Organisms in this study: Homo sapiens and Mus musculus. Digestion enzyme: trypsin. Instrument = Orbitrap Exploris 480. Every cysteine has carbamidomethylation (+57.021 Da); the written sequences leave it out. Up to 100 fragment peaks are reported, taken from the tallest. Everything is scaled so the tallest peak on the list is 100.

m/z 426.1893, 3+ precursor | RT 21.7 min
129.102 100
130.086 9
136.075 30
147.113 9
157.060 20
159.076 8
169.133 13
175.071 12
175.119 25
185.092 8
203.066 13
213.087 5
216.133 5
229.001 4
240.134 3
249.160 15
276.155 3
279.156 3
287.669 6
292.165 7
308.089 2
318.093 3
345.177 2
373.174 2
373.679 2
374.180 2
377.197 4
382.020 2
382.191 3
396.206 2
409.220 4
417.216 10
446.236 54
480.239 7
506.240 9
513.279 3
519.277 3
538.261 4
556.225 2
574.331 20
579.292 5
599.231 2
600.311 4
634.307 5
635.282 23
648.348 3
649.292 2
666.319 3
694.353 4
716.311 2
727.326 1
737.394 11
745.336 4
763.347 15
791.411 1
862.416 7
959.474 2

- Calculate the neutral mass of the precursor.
  With 1.00728 as the proton mass, (m/z − 1.00728) × 3 = 1275.546 Da.

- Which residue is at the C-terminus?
  It is lysine (K).

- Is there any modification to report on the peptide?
  No, there is none to report.

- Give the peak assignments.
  {"y_1-H2O": 129.102, "y_1-NH3": 130.086, "y_1": 147.113, "a_2": 175.071, "b_2": 203.066, "y_2": 276.155, "b_3": 318.093, "y_6-H2O²⁺": 373.174, "y_8²⁺": 480.239, "y_4": 519.277, "y_5": 634.307, "y_6-H2O": 745.336, "y_6": 763.347, "y_7": 862.416, "y_8": 959.474}

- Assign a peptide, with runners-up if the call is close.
  1) SDDPVEDDKEK (confident, 99%)

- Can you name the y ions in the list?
  y1, y2, y4, y5, y6, y7 and y8.

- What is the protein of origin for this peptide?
  RNA-binding region-containing protein 3 (RNPC3, Q96LT9, Homo sapiens), residues 121 to 131.